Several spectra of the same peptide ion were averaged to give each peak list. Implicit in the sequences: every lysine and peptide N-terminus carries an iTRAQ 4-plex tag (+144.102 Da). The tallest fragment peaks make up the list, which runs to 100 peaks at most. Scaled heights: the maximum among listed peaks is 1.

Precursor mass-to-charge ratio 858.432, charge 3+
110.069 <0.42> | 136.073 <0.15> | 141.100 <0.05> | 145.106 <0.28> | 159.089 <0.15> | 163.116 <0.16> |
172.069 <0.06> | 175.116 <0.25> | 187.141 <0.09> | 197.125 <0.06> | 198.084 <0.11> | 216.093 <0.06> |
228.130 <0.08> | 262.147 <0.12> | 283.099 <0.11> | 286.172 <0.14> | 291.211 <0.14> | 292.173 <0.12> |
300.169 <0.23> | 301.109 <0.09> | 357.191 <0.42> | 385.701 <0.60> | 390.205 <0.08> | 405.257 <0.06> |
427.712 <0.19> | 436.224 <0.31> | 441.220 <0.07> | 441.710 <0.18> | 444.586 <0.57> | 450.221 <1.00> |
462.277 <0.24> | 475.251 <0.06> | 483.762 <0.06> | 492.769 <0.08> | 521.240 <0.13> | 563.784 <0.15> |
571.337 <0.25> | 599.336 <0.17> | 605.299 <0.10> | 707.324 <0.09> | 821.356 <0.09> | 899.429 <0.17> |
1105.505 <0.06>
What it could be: {"FLGHNGEINTIQGNLNWMQSR": 0.99}
Elemental formula: C109[13C]3H173N34[15N]O33S; Backbone bonds with an ion: 15 of 20; Taxon: Arabidopsis thaliana
Fragment annotation: 175.116: y1, 262.147: y2, 390.205: y3, 521.240: y4, 707.324: y5, 821.356: y6, 1105.505: y9, 292.173: b1, 405.257: b2, 462.277: b3, 599.336: b4, 300.169: b4(2+), 357.191: b5(2+), 385.701: b6(2+), 899.429: b7, 450.221: b7(2+), 563.784: b9(2+), 441.220: b7-18(2+), 441.710: b7-17(2+), 605.299: b10-18(2+), 571.337: a4, 172.069: int. NG, 198.084: int. NT-18, 216.093: int. NT, 228.130: int. IN, 283.099: int. NGE-18, 301.109: int. NGE, 110.069: imm H, 159.089: imm W, 145.106: cleaved tag

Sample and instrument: Biological source: Arabidopsis thaliana. Frag. method: HCD.